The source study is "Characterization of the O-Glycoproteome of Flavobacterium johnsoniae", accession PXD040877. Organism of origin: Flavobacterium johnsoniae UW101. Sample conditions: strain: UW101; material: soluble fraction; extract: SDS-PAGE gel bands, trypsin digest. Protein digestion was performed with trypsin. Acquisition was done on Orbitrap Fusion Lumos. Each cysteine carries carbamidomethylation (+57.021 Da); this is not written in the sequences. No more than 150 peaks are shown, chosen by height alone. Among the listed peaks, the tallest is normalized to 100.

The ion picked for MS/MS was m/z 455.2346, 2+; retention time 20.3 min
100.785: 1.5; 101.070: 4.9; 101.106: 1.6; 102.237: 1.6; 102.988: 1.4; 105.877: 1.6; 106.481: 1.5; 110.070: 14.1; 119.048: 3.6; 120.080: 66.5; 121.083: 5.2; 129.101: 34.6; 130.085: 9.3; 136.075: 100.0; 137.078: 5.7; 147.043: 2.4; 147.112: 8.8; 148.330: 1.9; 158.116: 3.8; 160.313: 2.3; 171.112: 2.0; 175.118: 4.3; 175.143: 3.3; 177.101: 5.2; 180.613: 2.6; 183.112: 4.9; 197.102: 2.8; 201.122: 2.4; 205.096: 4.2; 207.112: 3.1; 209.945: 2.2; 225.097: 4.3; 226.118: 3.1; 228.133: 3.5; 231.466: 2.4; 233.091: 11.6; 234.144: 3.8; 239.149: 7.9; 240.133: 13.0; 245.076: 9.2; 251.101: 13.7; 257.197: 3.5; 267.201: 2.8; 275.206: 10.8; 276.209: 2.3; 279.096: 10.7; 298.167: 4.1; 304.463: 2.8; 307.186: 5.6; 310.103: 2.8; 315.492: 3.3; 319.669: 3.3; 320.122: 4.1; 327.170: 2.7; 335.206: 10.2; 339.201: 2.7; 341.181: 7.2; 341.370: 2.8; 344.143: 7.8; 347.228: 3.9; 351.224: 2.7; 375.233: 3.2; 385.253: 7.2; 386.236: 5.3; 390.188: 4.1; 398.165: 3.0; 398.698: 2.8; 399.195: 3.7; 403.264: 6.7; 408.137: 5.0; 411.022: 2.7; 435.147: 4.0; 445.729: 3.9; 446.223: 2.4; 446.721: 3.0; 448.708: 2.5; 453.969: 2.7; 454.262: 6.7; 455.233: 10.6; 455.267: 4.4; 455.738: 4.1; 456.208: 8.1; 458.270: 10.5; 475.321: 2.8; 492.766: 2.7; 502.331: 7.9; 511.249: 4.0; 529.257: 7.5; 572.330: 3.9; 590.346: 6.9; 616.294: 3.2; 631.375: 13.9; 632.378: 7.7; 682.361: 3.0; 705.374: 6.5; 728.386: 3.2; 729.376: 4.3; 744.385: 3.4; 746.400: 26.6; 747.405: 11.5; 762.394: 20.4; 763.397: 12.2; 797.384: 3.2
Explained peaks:
y_1+ 147.112
y_2+ 234.144
y_3+ 347.228
y_4+ 475.321
y_5+ 590.346
y_6+ 705.374
y_7+ 762.394
b_2+ 205.096
b_3+ 320.122
b_4+ 435.147
y_1-H2O+ 129.101
y_1-NH3+ 130.085
y_7-H2O+ 744.385
a_2+ 177.101
precursor-NH3++ 446.721
precursor++ 455.233
Imm-K 101.106
Imm-F 120.080
Imm-F M+1 121.083
precursor++ M+1 455.738
y_7+ M+1 763.397
Rank 1: FGDN(deam)KLSK, probability 98%
Calculated mass: 908.4603 Da | Intensity explained: 30% | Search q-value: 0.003 | Source protein: Acyl-(Acyl-carrier-protein) desaturase (Fjoh_0968, A5FLC3) | Residues: 183-190 | Protein's organism: Flavobacterium johnsoniae | Precursor neutral mass: 908.455 Da | Residues whose order the peaks leave open: none